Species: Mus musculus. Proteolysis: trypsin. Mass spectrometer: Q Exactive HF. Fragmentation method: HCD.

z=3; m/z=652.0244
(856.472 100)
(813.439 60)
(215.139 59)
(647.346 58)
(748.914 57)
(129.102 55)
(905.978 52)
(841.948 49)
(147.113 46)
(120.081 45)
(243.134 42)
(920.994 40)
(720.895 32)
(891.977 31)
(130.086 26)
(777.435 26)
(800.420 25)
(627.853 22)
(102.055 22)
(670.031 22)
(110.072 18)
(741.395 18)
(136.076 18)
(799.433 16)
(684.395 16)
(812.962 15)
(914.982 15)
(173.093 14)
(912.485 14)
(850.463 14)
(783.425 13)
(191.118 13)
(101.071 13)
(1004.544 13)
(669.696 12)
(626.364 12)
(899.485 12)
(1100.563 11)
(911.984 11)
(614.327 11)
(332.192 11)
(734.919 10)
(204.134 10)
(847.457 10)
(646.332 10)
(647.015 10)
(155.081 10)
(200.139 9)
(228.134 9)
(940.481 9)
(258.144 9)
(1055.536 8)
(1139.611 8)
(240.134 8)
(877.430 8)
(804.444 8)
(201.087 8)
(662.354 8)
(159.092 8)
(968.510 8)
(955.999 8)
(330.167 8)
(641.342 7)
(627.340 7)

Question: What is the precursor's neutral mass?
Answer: Take the m/z, subtract 1.00728, multiply what remains by 3, and you get 1953.051 Da.

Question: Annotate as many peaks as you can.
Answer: 147.113 = y1+, 1139.611 = y9+, 720.895 = y12++, 777.435 = y13++, 812.962 = y14++, 856.472 = y15++, 920.994 = y16++, 614.327 = y16+++, 243.134 = b2+, 330.167 = b3+, 783.425 = b14++, 129.102 = y1-H2O+, 130.086 = y1-NH3+, 258.144 = y2-H2O+, 804.444 = y14-NH3++, 911.984 = y16-H2O++, 912.485 = y16-NH3++, 215.139 = a2+, 101.071 = imm Q, 102.055 = imm E, 110.072 = imm H

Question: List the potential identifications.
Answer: IESALTSLHQRISELEK (high, 99%)
Probably co-isolated: GGPRVWFVSNIDGTHIAK, 3+, precursor 652.02. Ions: 626.364 = y6+, 741.395 = y7+, 800.420 = b7+, 899.485 = b8+, 1100.563 = b10+